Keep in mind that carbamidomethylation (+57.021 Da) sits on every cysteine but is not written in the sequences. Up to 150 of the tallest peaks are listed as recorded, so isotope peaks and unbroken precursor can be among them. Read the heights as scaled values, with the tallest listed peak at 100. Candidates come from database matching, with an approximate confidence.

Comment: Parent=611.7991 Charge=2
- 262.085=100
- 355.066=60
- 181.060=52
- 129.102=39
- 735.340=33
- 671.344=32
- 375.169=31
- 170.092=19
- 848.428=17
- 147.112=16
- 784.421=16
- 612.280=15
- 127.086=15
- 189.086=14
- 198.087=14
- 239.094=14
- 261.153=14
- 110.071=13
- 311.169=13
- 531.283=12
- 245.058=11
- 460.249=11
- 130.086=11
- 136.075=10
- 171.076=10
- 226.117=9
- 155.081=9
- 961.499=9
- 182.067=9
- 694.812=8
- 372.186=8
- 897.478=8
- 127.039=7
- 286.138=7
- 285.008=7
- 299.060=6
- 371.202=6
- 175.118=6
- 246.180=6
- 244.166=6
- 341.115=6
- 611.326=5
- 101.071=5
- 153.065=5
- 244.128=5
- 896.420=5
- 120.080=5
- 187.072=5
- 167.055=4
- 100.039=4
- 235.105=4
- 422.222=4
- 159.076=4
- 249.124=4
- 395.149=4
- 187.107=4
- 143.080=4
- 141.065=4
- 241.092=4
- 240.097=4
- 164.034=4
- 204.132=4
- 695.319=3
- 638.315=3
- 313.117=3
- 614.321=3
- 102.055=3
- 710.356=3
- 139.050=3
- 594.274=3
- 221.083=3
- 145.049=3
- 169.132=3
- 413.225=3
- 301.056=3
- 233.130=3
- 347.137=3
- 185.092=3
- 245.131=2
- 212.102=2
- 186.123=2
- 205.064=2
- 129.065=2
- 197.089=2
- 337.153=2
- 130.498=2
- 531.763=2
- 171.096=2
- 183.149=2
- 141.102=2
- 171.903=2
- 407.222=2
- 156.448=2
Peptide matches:
1. NM(ox)LLGM(ox)AAQNK [confident, 99%]
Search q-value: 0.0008 | Neutral mass: 1221.584 Da | Residues whose order the peaks leave open: N1-M2, G5-M6, A8-Q9
Peak annotations:
mz,ion
147.112,y1+ +K
261.153,y2+ +N
460.249,y4+ +AQ
531.283,y5+ +A
735.340,y7+ +GM(ox)
848.428,y8+ +L
961.499,y9+ +L
262.085,b2+ +NM(ox)
375.169,b3+ +L
129.102,y1-H2O+
130.086,y1-NH3+
244.128,y2-NH3+
371.202,y3-H2O+
372.186,y3-NH3+
614.321,y6-CH4SO+
671.344,y7-CH4SO+
198.087,b2-CH4SO+
245.058,b2-NH3+
311.169,b3-CH4SO+
347.137,internal-GM(ox)AA
101.071,Q immonium

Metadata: Proteins were subjected to digestion with trypsin. Instrument of acquisition: Q Exactive. Where isotope peaks gave a fragment's charge, it was converted to its singly charged m/z.